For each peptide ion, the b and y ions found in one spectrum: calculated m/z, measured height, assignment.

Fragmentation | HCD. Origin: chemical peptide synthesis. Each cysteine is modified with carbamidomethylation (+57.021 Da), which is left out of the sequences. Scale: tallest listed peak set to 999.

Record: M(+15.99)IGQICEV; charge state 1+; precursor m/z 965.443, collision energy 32
118.086: 10 (y1)
261.127: 699 (b2)
318.148: 370 (b3)
407.159: 380 (y3)
446.207: 999 (b4)
520.244: 110 (y4)
559.291: 340 (b5)
648.302: 20 (y5)
705.324: 20 (y6)
719.321: 40 (b6)
848.364: 40 (b7)

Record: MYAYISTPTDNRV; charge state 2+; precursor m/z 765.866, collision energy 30
295.111: 490 (b2)
366.148: 769 (b3)
388.230: 220 (y3)
529.212: 170 (b4)
642.296: 30 (b5)
701.358: 669 (y6)
802.405: 280 (y7)
889.437: 999 (y8)
1002.521: 519 (y9)
1165.585: 310 (y10)
1236.622: 250 (y11)
1399.685: 30 (y12)

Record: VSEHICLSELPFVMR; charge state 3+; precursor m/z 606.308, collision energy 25
306.159: 20 (y2)
325.178: 500 (y5(2+))
363.666: 10 (b6(2+))
381.720: 60 (y6(2+))
405.228: 30 (y3)
420.208: 20 (b7(2+))
463.724: 40 (b8(2+))
528.245: 120 (b9(2+))
552.296: 80 (y4)
566.293: 30 (b5)
584.787: 60 (b10(2+))
649.349: 999 (y5)
726.324: 40 (b6)
762.433: 70 (y6)
839.408: 80 (b7)
859.424: 20 (y14(2+))
891.476: 50 (y7)
926.440: 30 (b8)
978.508: 40 (y8)
1055.483: 370 (b9)
1168.567: 120 (b10)

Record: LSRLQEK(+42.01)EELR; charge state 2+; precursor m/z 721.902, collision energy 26
175.119: 330 (y1)
288.203: 999 (y2)
357.224: 90 (b3)
417.246: 250 (y3)
578.304: 230 (b9(2+))
621.844: 70 (y9(2+))
727.410: 210 (b6)
845.436: 70 (y6)
973.495: 90 (y7)
1026.558: 330 (b8)
1086.579: 250 (y8)
1155.600: 979 (b9)
1268.684: 420 (b10)

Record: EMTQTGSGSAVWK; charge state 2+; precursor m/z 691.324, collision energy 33
147.113: 230 (y1)
261.090: 290 (b2)
333.192: 819 (y2)
362.138: 80 (b3)
432.261: 200 (y3)
490.197: 30 (b4)
503.298: 90 (y4)
561.283: 40 (y11(2+))
590.330: 80 (y5)
591.244: 30 (b5)
647.351: 260 (y6)
734.383: 210 (y7)
791.405: 869 (y8)
879.351: 20 (b9)
892.452: 999 (y9)
1020.511: 130 (y10)
1121.559: 260 (y11)

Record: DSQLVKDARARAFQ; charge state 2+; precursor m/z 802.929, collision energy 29
147.076: 111 (y1)
331.125: 111 (b3)
410.233: 111 (y7(2+))
444.209: 166 (b4)
620.841: 55 (b11(2+))
729.894: 166 (b13(2+))
745.415: 999 (y13(2+))
786.399: 278 (b7)
819.458: 333 (y7)

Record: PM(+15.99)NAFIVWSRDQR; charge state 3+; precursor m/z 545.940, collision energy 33
175.119: 110 (y1)
245.095: 230 (b2)
303.178: 999 (y2)
359.138: 60 (b3)
418.204: 10 (y3)
424.212: 20 (y6(2+))
430.175: 50 (b4)
473.746: 40 (y7(2+))
530.288: 90 (y8(2+))
574.306: 10 (y4)
577.244: 40 (b5)
603.823: 190 (y9(2+))
639.341: 190 (y10(2+))
667.322: 130 (b11(2+))
690.328: 30 (b6)
696.363: 759 (y11(2+))
769.880: 250 (y12(2+))
789.396: 20 (b7)
847.417: 20 (y6)

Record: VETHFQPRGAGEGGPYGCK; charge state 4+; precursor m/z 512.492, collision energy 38
147.113: 270 (y1)
229.118: 230 (b2)
307.143: 400 (y2)
312.644: 539 (y5(2+))
330.166: 20 (b3)
341.155: 10 (y6(2+))
364.165: 859 (y3)
467.225: 130 (b4)
526.767: 10 (b9(2+))
527.228: 999 (y4)
562.286: 50 (b10(2+))
573.267: 80 (y16(3+))
590.797: 220 (b11(2+))
614.293: 70 (b5)
624.281: 340 (y5)
634.285: 50 (b18(3+))
653.304: 100 (y13(2+))
655.318: 190 (b12(2+))
681.302: 60 (y6)
683.829: 140 (b13(2+))
712.339: 170 (b14(2+))
717.333: 20 (y14(2+))
738.324: 80 (y7)
742.352: 80 (b6)
790.867: 160 (y15(2+))
859.397: 40 (y16(2+))
1305.600: 20 (y13)

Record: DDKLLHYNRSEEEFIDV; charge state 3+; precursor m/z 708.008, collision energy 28
118.086: 180 (y1)
233.113: 519 (y2)
346.197: 20 (y3)
359.156: 20 (b3)
361.695: 10 (b6(2+))
472.240: 60 (b4)
585.324: 50 (b5)
686.336: 40 (b11(2+))
722.383: 50 (b6)
750.857: 90 (b12(2+))
751.351: 50 (y6)
815.379: 699 (b13(2+))
880.393: 90 (y7)
885.446: 20 (b7)
888.913: 999 (b14(2+))
945.455: 320 (b15(2+))
1002.969: 340 (b16(2+))

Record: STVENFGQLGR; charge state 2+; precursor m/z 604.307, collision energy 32
175.119: 210 (y1)
189.087: 240 (b2)
232.140: 200 (y2)
288.155: 40 (b3)
345.224: 120 (y3)
417.198: 40 (b4)
473.283: 110 (y4)
530.305: 629 (y5)
677.373: 460 (y6)
791.416: 789 (y7)
920.458: 999 (y8)
1019.527: 360 (y9)

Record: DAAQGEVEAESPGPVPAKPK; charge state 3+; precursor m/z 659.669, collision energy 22
187.071: 360 (b2)
244.166: 30 (y2)
258.108: 240 (b3)
270.679: 30 (y5(2+))
368.739: 10 (y7(2+))
386.167: 110 (b4)
443.188: 20 (b5)
445.777: 100 (y9(2+))
489.293: 50 (y10(2+))
540.350: 70 (y5)
572.231: 30 (b6)
589.332: 50 (y12(2+))
653.854: 80 (y13(2+))
671.299: 20 (b7)
703.388: 140 (y14(2+))
736.472: 20 (y7)
767.909: 80 (y15(2+))
793.493: 20 (y8)
796.420: 999 (y16(2+))
800.342: 10 (b8)
860.449: 450 (y17(2+))
890.546: 50 (y9)
895.968: 410 (y18(2+))
977.578: 20 (y10)
1000.422: 10 (b10)
1087.454: 10 (b11)

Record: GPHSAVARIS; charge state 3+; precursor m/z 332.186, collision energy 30
106.050: 10 (y1)
110.071: 100 (imm(H))
155.081: 40 (b2)
188.121: 20 (y3(2+))
219.134: 20 (y2)
225.608: 10 (b5(2+))
292.140: 80 (b3)
375.235: 509 (y3)
379.172: 40 (b4)
388.712: 10 (b8(2+))
420.738: 10 (y8(2+))
446.272: 999 (y4)
450.210: 180 (b5)
545.341: 70 (y5)
549.278: 70 (b6)
620.315: 40 (b7)
703.410: 10 (y7)